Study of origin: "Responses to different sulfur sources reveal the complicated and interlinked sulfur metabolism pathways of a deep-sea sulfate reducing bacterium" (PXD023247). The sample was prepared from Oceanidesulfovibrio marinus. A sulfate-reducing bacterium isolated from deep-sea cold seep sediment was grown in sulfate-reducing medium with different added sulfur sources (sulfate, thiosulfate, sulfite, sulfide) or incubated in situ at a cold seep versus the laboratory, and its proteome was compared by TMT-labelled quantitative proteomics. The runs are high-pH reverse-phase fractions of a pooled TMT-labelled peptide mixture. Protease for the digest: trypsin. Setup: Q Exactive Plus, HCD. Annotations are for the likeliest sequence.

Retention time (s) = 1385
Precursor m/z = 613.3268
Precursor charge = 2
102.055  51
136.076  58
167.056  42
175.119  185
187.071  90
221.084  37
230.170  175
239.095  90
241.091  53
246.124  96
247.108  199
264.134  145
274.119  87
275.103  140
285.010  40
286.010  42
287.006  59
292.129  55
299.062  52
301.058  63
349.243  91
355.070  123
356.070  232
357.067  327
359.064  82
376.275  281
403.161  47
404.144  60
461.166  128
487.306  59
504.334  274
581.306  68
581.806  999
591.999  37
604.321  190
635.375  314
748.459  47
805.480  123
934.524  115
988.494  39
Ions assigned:
376.275 → y1 +K[+229.1629]
504.334 → y2 +Q
635.375 → y3 +M
748.459 → y4 +L
805.480 → y5 +G
934.524 → y6 +E
292.129 → b2 +QY
487.306 → y2-NH3
274.119 → b2-H2O
275.103 → b2-NH3
403.161 → b3-H2O
404.144 → b3-NH3
461.166 → b4-NH3
264.134 → a2
604.321 → p-H2O++
102.055 → imm(E)
136.076 → imm(Y)
230.170 → cleaved tag
Call: QYEGLMQK[+229.1629]
Estimated probability: 0.99
Precursor error: +1.2 ppm
Cleavages seen: 6 of 7
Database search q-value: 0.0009
Neutral mass: 1224.639 Da
Order taken from the database: Q1-Y2